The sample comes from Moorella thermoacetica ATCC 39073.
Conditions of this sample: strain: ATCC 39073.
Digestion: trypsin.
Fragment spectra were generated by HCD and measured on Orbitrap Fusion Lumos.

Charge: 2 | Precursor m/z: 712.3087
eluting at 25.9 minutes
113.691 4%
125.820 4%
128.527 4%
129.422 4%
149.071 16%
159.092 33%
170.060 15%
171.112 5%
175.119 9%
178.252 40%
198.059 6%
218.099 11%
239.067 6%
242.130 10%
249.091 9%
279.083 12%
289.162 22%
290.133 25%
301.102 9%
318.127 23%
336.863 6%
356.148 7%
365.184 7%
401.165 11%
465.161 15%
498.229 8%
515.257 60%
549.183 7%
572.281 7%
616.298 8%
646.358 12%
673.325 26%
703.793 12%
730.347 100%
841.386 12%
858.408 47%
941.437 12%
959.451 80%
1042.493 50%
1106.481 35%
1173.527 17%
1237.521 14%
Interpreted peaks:
mz,ion
175.12,y(1)
289.16,y(2)
515.26,y(4)
616.30,y(5)
673.33,y(6)
730.35,y(7)
858.41,y(8)
959.45,y(9)
1106.48,y(10)
1237.52,y(11)
318.13,b(2)
465.16,b(3)
498.23,y(4)-NH3
841.39,y(8)-NH3
941.44,y(9)-H2O
1042.49,y(10)-CH4SO
1173.53,y(11)-CH4SO
401.17,b(3)-CH4SO
290.13,a(2)
703.79,precursor-NH3 2+
249.09,int. M[+15.9949]T
279.08,int. MM[+15.9949]
159.09,imm(W)
Possible identities:
1. WMM[+15.9949]TQGGTPENR, 0.99
Modified residues: oxidation on M3 | Formula: C58H90N18O20S2 | Monoisotopic mass: 1422.6020 Da | Error: +0.6 ppm | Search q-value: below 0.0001 | Protein: SLH domain-containing protein (Moth_0320, Q2RLN5) | Precursor neutral mass: 1422.603 Da | Order not fixed by the main ion series: P9-E10